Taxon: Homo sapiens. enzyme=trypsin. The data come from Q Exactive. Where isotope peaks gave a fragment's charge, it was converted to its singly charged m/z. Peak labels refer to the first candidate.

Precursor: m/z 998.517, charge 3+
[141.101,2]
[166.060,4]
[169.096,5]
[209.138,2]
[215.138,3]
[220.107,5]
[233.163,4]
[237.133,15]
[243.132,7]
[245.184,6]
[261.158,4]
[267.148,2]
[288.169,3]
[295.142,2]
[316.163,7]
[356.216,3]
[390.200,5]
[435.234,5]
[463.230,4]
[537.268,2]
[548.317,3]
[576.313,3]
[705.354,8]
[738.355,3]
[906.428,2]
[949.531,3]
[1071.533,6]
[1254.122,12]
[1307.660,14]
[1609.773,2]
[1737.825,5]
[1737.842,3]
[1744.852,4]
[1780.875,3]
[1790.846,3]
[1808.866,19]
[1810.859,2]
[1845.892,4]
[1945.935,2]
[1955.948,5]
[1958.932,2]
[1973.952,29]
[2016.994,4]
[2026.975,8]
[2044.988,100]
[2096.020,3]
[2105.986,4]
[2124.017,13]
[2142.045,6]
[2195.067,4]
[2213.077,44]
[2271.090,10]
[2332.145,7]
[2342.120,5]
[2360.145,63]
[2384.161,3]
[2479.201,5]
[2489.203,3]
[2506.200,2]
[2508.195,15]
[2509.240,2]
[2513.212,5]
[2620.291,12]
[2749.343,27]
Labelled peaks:
- AP-CO internal, 141.101
- AP internal, 169.096
- a2, 209.138
- TL internal, 215.138
- FL-CO internal, 233.163
- b2, 237.133
- LE internal, 243.132
- y2, 245.184
- FL internal, 261.158
- FF-CO internal, 267.148
- FF internal, 295.142
- PAF internal, 316.163
- y3-H2O, 356.216
- FLE internal, 390.200
- b4, 435.234
- PAFF internal, 463.230
- FFLE internal, 537.268
- b5, 548.317
- PAFFL internal, 576.313
- PAFFLE internal, 705.354
- y8, 949.531
- b21 2+, 1071.533
- b24 2+, 1254.122
- b13, 1307.660
- b17, 1744.852
- b18, 1845.892
- b19-H2O, 1955.948
- b19, 1973.952
- a20, 2016.994
- b20-H2O, 2026.975
- b20, 2044.988
- b21-H2O, 2124.017
- b21, 2142.045
- b22-H2O, 2195.067
- b22, 2213.077
- a23, 2332.145
- b23-H2O, 2342.120
- b23, 2360.145
- b24-H2O, 2489.203
- b25, 2620.291
- b26, 2749.343
Assignment: VHPTLGSGTAETRPPENTQAPAFFLELL
Confidence: 99%
Modified residues: none | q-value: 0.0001 | Organism: Homo sapiens | Measured neutral mass: 2992.529 Da | Specificity: one end was not made by the enzyme